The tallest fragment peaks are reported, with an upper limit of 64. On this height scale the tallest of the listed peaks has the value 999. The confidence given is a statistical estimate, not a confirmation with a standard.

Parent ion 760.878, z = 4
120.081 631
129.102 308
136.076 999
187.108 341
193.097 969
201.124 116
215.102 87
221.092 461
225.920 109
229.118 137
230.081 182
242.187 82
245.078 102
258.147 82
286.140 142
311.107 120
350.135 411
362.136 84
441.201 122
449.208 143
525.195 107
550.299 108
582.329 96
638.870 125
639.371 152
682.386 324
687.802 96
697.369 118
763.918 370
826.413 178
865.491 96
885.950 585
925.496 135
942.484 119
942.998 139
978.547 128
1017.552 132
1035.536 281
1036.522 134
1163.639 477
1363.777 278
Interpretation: GYEVLYM(+15.99)VDAIDEYSIGQLKEFEGKK, highly likely
Calculated monoisotopic mass: 3039.4787 Da | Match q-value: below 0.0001
Fragment matches: imm Y (136.08) | a2 (193.10) | imm F (120.08) | y15(2+) (885.95) | y10 (1163.64) | b2 (221.09) | b3 (350.14) | y13(2+) (763.92) | internal VD-CO (187.11) | y12(2+) (682.39) | y1-H2O (129.10) | y18(2+) (1035.54) | y12 (1363.78) | y11(2+) isotope (639.37) | b4 (449.21) | internal VDA (286.14) | internal EV (229.12) | y8 (978.55) | y11(2+) (638.87) | internal YM(+15.99) (311.11) | y16(2+) (942.48) | internal SI (201.12) | internal DE (245.08) | y10(2+) (582.33) | y7 (865.49) | internal VD (215.10) | internal LK (242.19) | internal KE (258.15)

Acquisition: Sample organism: Solanum lycopersicum. Experimental condition: strain: Micro-Tom; material: stamens from 10 mm floral buds. The protease here was trypsin. Instrument for these spectra: Q Exactive.